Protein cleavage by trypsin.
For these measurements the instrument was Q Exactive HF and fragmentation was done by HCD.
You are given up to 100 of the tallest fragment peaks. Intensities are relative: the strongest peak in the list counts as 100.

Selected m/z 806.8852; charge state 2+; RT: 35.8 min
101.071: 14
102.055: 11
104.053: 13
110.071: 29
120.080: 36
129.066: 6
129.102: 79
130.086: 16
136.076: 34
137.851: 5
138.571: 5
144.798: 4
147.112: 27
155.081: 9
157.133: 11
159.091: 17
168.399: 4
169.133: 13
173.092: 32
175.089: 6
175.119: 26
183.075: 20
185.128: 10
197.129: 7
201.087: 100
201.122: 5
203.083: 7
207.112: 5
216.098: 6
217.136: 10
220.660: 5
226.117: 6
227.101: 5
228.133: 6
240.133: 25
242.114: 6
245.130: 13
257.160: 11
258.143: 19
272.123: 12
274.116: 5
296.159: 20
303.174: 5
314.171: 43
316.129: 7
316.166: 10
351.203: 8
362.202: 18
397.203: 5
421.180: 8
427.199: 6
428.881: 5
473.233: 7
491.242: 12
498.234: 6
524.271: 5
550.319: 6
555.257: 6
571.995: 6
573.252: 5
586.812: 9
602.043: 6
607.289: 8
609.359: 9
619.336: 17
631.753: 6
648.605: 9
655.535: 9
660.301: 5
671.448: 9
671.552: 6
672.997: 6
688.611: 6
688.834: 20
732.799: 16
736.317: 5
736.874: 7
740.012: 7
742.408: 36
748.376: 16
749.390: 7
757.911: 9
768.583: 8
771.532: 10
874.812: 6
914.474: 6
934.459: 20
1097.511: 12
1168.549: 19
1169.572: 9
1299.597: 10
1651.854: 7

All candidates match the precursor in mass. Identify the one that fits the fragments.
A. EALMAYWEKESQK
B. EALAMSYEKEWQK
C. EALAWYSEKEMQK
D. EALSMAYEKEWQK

Final answer: A, EALMAYWEKESQK. Matching b and y ions: 11 for A, 5 for B, 4 for C and 4 for D.

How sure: 0.99
Peaks accounted for: imm(Q) (101.071), a1 (102.055), imm(M) (104.053), y1-H2O (129.102), y1-NH3 (130.086), imm(Y) (136.076), y1 (147.112), int. AL-CO (157.133), imm(W) (159.091), a2 (173.092), int. MA-CO (175.089), b2-H2O (183.075), int. AL (185.128), b2 (201.087), int. MA (203.083), int. SQ (216.098), int. LM-CO (217.136), int. LM (245.130), y2-H2O (257.160), y2-NH3 (258.143), b3-H2O (296.159), b3 (314.171), int. WE (316.129), int. ALM (316.166), y3 (362.202), b4-H2O (427.199), y4-H2O (473.233), y4 (491.242), b5-H2O (498.234), y5 (619.336), y6 (748.376), y7 (934.459), y8 (1097.511), y9 (1168.549), y10 (1299.597)